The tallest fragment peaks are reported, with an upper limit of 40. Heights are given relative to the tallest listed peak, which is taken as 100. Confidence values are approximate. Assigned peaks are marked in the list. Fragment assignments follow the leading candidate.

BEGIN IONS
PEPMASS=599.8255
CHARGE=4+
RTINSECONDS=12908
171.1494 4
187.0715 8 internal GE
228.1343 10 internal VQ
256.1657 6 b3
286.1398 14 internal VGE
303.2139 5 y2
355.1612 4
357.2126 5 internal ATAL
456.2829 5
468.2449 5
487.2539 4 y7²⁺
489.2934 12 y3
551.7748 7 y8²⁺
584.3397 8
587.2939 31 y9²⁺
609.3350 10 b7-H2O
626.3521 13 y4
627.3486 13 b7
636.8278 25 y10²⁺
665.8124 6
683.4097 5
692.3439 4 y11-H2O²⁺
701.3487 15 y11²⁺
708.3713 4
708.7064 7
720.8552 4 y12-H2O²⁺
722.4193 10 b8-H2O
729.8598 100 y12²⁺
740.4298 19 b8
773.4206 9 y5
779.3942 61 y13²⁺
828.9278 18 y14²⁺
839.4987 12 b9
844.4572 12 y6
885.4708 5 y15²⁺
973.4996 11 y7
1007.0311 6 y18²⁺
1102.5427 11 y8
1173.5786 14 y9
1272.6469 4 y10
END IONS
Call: GVVQATALVVGEVAEEAFHWRK
Conf.: 0.99
Runners-up: none close
Elemental formula: C109H170N30O31 | Monoisotopic mass: 2395.2648 Da | Precursor mass error: +3.4 ppm | Backbone bonds with an ion: 16 of 21 | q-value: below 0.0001 | Protein: Multifunctional protein r (r, P05990) | Position in protein: 92-113 | Observed mass: 2395.273 Da | Order not fixed by the main ion series: G1-V3, A5-A7, R21-K22

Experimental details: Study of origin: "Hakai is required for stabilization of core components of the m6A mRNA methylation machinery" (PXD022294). Sample: Drosophila melanogaster. The sample: strain: S2R+; material: cells; genotype: control knockdown (lacZ dsRNA). Peptides were produced with trypsin as the protease. These are HCD spectra acquired on Q Exactive Plus.